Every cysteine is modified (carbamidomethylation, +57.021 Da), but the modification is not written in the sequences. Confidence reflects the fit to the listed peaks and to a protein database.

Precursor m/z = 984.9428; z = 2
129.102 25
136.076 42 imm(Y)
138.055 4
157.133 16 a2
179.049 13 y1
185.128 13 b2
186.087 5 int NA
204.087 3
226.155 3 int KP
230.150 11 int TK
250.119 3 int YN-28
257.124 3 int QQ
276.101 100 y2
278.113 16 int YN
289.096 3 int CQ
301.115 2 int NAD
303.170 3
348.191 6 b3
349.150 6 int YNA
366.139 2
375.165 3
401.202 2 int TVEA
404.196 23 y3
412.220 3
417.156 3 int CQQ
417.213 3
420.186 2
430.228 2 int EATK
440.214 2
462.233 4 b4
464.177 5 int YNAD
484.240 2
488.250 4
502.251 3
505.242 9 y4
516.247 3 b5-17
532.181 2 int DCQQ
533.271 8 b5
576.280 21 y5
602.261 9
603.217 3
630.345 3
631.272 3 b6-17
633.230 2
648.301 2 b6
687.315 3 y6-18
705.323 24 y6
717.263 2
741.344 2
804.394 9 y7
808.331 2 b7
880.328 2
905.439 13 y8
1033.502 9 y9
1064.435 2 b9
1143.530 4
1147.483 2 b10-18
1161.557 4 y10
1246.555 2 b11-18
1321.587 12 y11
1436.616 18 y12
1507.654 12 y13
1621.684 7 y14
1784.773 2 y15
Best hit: ALYNADCQQTVEATKPC [confident, 99%]
Theoretical neutral mass: 1967.8717 Da; Precursor error: -0.3 ppm; Explained intensity: 84%; Cleavages seen: 15 of 16; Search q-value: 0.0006; Neutral mass: 1967.871 Da; Stretches of unproven order: A1-L2

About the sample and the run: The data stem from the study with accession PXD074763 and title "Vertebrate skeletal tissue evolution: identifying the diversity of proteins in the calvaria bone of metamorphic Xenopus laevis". Organism(s): Xenopus laevis. Conditions of this sample: material: calvaria bone (frontoparietal); time: stage NF60 (metamorphic tadpole). Protease: trypsin. Acquisition was done on Q Exactive HF-X. Fragment peaks have been charge-reduced to 1+ wherever their charge could be determined.